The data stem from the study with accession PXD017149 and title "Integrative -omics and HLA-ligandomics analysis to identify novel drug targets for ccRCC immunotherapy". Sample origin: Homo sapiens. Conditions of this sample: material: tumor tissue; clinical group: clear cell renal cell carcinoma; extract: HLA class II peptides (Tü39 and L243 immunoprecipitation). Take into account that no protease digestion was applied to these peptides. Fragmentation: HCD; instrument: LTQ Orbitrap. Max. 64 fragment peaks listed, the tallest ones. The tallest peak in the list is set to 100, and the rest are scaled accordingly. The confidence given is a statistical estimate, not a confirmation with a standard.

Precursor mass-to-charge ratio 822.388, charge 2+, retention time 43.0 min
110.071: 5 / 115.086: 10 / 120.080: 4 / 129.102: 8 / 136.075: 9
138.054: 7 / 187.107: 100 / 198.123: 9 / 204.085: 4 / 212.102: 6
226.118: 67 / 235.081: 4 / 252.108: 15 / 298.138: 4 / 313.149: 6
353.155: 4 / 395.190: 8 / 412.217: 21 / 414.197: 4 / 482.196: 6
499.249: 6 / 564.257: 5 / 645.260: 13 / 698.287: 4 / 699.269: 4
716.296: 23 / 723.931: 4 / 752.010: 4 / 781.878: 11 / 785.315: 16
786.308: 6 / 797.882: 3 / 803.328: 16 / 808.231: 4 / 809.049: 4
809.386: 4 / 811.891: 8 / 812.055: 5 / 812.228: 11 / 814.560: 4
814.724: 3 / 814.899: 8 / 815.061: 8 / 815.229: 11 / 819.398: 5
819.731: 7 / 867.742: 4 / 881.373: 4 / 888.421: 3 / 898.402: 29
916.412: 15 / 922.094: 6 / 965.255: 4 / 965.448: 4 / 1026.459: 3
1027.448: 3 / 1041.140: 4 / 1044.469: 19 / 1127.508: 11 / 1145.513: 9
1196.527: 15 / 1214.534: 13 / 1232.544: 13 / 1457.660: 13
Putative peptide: NHTEYASIQTSPQPA
Conf.: confident
Not ruled out: none
Mods: none
Chemical formula: C70H106N20O26
Intensity explained: 72%
Bond coverage: 11 of 14
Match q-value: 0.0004
Protein: Tyrosine-protein phosphatase non-receptor type substrate 1 (SIRPA, P78324)
Location: 449-463
Taxon: Homo sapiens
Precursor neutral mass: 1642.761 Da
Stretches of unproven order: N1-H2, P12-Q13, P14-A15
What each peak is: 187.107 (y2+), 412.217 (y4+), 499.249 (y5+), 252.108 (b2+), 353.155 (b3+), 482.196 (b4+), 645.260 (b5+), 716.296 (b6+), 803.328 (b7+), 916.412 (b8+), 1044.469 (b9+), 1145.513 (b10+), 1232.544 (b11+), 1457.660 (b13+), 298.138 (y3-NH3+), 395.190 (y4-NH3+), 235.081 (b2-NH3+), 698.287 (b6-H2O+), 699.269 (b6-NH3+), 785.315 (b7-H2O+), 786.308 (b7-NH3+), 898.402 (b8-H2O+), 1026.459 (b9-H2O+), 1027.448 (b9-NH3+), 1127.508 (b10-H2O+), 564.257 (b10-H2O++), 1214.534 (b11-H2O+), 888.421 (a8+), 198.123 (internal PQ-CO), 226.118 (internal PQ), 313.149 (internal SPQ), 414.197 (internal QTSP), 110.071 (imm(H)), 136.075 (imm(Y))